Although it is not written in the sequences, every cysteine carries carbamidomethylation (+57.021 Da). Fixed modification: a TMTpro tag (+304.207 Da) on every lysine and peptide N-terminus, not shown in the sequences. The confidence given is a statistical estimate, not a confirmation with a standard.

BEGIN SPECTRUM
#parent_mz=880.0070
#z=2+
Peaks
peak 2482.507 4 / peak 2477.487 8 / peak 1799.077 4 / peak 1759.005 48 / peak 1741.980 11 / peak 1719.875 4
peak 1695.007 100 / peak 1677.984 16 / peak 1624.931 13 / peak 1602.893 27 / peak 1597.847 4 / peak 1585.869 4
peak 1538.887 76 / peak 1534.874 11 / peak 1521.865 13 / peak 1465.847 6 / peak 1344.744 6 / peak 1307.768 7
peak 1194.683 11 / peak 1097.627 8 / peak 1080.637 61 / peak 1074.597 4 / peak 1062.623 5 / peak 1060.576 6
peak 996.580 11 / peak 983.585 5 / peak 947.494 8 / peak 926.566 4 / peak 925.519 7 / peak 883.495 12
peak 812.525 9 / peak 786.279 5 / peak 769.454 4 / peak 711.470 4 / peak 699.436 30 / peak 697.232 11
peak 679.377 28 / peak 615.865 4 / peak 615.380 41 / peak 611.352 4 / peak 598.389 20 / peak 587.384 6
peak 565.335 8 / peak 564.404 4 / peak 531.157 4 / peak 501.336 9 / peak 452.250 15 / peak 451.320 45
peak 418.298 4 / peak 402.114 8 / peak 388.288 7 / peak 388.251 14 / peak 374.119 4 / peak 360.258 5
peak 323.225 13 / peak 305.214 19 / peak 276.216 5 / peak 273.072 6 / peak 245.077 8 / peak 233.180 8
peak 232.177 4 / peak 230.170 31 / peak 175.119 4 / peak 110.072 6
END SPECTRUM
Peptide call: M[+15.9949]LNPGNITFK
Confidence: confident
Mods: oxidation on M1
Molecular formula: C67[13C]14H133N15[15N]4O21S
Precursor error: -0.0 ppm
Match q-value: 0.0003
Measured neutral mass: 1757.999 Da
Annotated peaks: tag ion = 305.21, y1 = 451.32, b1 = 452.25, b2-64 = 501.34, b2 = 565.34, y2 = 598.39, b3-64 = 615.38, b3 = 679.38, y3 = 699.44, b5-64 = 769.45, y4 = 812.53, b6-64 = 883.50, y5 = 926.57, b6 = 947.49, y6 = 983.59, b7-64 = 996.58, b7 = 1060.58, y7-18 = 1062.62, y7 = 1080.64, b8-64 = 1097.63, y8 = 1194.68, y9 = 1307.77, p = 1759.01

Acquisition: The sample was prepared from Python bivittatus. Experimental condition: material: heart ventricle tissue; mixed: pooled feeding timepoints (TMT multiplex). The proteins were cleaved with trypsin. Data acquired on Q Exactive HF-X. These are deconvoluted peaks, so an ion of higher charge, the precursor included, can appear at its 1+ m/z.